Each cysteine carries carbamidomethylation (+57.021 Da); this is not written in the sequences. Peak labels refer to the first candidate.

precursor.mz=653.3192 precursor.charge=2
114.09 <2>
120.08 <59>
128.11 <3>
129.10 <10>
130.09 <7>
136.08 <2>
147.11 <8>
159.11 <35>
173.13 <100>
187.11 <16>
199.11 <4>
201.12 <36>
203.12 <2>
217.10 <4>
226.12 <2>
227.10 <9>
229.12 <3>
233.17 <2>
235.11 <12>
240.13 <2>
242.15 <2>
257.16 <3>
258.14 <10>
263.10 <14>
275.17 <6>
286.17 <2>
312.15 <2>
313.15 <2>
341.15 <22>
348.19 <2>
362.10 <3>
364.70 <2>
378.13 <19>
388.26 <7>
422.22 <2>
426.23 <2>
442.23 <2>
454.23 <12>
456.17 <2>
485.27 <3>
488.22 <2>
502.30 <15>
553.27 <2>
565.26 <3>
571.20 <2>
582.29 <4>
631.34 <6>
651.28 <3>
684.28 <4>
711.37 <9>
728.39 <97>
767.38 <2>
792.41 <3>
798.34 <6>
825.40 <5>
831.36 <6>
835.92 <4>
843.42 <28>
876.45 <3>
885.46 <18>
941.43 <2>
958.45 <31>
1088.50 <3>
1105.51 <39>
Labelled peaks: imm F (120.08); y1-H2O (129.10); y1-NH3 (130.09); y1 (147.11); a2 (173.13); internal PE-CO (199.11); b2 (201.12); internal PE (227.10); internal FD-CO (235.11); internal LQ (242.15); y2-H2O (257.16); y2-NH3 (258.14); internal FD (263.10); y2 (275.17); internal PEN (341.15); b3 (348.19); y6 2+ (364.70); internal FDD (378.13); y3 (388.26); y7 2+ (422.22); internal PENL (454.23); internal DPEN (456.17); y4-NH3 (485.27); y4 (502.30); y9 2+ (553.27); internal PENLQ (582.29); y5 (631.34); y6-NH3 (711.37); y6 (728.39); y7-H2O (825.40); y7 (843.42); y8-NH3 (941.43); y8 (958.45); y9-NH3 (1088.50); y9 (1105.51)
Proposed sequence: SLFDDPENLQK
Posterior probability: 99%
Chemical formula: C57H88N14O21 | Monoisotopic mass: 1304.6248 Da | Protein: Inositol polyphosphate-5-phosphatase A (INPP5A, Q14642) | Location: 21-31 | Neutral mass: 1304.624 Da | Residues whose order the peaks leave open: S1-L2

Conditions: Sample origin: Homo sapiens. The spectra were recorded with HCD fragmentation.